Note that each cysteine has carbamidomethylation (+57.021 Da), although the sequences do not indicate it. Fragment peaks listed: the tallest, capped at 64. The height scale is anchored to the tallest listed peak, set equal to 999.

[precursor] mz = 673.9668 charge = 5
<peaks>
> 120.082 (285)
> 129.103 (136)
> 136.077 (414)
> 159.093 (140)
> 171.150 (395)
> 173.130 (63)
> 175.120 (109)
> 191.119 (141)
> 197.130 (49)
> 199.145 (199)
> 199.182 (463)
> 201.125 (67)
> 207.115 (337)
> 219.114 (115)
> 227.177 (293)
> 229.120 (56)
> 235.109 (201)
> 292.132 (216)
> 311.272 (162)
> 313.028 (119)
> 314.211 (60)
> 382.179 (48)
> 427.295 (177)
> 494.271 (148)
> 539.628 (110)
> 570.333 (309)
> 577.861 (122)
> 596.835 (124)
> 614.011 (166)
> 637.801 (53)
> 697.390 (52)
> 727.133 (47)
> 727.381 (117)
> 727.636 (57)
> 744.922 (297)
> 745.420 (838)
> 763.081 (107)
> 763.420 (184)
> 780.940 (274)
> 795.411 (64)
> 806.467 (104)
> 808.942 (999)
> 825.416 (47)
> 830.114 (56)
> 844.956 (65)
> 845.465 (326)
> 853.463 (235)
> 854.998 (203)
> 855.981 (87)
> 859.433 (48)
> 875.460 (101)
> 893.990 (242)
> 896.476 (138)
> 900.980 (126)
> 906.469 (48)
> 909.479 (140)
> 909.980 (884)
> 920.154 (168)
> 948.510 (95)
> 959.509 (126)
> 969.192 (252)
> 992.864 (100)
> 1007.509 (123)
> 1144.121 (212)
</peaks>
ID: LLYAFAEATVPKVTVITRKAYGGAYDVM[Oxidation]SSK (0.90)
PTMs: oxidation on M28
Monoisotopic mass: 3364.7741 Da
Precursor error: +7.0 ppm
Taxon: Homo sapiens
Precursor neutral mass: 3364.798 Da
Order taken from the database: A8-V10, P11-I16, T17-K31
Peak assignments:
* 120.08 = Imm-F
* 129.10 = y1-18
* 136.08 = Imm-Y
* 199.18 = a2
* 227.18 = b2
* 292.13 = internal AYG
* 314.21 = internal TVI
* 382.18 = internal YAF
* 763.08 = y21^3
* 763.42 = y21^3 isotope
* 825.42 = y15^2
* 853.46 = y24^3
* 896.48 = y25^3
* 920.15 = y26^3
* 969.19 = y27^3
* 992.86 = y28^3
* 1144.12 = y21^2

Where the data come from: The sample was prepared from Homo sapiens. Digest: trypsin. Ions fragmented via HCD.